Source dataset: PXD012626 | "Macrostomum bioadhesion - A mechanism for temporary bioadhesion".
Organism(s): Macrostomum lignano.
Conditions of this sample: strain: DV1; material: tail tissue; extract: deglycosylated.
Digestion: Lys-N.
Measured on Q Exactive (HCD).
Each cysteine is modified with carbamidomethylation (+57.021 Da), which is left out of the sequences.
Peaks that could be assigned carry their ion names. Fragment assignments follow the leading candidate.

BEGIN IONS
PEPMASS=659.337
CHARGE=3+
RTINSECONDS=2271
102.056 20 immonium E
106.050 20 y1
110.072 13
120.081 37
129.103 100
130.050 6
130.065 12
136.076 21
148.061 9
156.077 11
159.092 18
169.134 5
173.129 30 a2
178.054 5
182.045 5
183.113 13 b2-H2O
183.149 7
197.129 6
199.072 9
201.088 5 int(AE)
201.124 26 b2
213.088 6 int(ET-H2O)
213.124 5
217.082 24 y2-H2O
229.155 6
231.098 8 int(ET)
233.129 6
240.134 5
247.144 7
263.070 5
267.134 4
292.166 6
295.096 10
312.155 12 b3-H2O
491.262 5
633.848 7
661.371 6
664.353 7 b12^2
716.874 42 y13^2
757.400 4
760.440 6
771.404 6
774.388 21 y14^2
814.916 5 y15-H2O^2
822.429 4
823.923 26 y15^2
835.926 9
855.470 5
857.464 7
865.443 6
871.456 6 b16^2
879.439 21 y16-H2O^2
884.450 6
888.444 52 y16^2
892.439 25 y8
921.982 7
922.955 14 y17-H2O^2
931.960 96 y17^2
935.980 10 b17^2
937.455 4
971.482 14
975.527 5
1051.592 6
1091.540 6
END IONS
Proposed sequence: ISEVDLGRVDSRLETAES
Confidence: high, 99%
Modifications: none
Calculated monoisotopic mass: 1974.9858 Da
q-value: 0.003
Precursor neutral mass: 1974.989 Da
Residues the ladder does not order: L6-D10, S11-R12, L13-A16